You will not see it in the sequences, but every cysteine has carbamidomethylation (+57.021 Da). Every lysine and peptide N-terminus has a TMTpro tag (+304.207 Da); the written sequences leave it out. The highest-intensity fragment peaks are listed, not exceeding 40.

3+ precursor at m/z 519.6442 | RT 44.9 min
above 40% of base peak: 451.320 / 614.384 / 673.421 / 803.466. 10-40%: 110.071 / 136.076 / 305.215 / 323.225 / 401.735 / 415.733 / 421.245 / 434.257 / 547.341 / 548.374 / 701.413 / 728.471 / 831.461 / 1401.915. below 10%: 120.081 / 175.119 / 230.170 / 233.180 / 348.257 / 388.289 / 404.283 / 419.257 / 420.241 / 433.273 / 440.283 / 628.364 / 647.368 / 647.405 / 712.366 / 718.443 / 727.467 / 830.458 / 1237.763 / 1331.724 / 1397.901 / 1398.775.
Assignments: 451.320: y1 +K, 614.384: y2 +Y, 727.467: y3 +I, 701.413: b4, 830.458: b5 +E, 420.241: y4-NH3^2, 673.421: a4, 136.076: imm(Y), 305.215: cleaved tag
Candidate: IPDAEIYK (very high, 99%)
Modified residues: only the fixed ones | Error: +0.1 ppm | Share of listed intensity explained: 43% | Source protein: Synaptojanin-2 (Synj2, O55207) | Location: 91-98 | Taxon: Rattus norvegicus | Order not shown by the fragments: I1-A4

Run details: Origin (species): Rattus norvegicus. Experimental condition: material: hippocampus; time: aged (70 weeks old at start); tmt mix: ethanol gavage and water gavage rats; fraction: 3. The proteins were cleaved with trypsin. The spectra were recorded on Q Exactive HF.